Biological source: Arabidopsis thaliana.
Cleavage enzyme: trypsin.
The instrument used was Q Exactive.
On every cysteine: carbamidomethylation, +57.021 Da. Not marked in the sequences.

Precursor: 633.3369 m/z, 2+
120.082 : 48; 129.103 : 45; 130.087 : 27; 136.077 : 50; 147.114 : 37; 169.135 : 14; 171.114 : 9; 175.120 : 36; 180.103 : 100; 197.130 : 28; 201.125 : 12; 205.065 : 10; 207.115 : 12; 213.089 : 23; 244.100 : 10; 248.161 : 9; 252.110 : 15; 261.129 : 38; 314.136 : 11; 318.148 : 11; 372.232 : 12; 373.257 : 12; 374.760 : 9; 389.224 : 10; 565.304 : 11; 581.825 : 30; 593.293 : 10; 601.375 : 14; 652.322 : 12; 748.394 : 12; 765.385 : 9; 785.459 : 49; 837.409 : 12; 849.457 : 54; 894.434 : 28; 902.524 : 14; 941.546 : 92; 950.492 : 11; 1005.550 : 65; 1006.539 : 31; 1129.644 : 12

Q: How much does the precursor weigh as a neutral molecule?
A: In daltons, 1264.659, from (m/z − 1.00728) × 2.

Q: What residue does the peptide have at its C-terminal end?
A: R, that is, arginine.

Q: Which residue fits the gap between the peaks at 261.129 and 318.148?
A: Between the peaks lies a gap of 57.019, matching glycine (G), for which the residue mass is 57.021.

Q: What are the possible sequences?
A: LM[Oxidation]GVTM[Oxidation]LDVVR, 99%

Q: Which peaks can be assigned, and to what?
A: y(1) 175.120; y(3) 373.257; y(5) 601.375; y(6) 748.394; y(7) 849.457; y(9) 1005.550; b(2) 261.129; b(3) 318.148; y(7)-CH4SO 785.459; y(9)-CH4SO 941.546; b(2)-CH4SO 197.130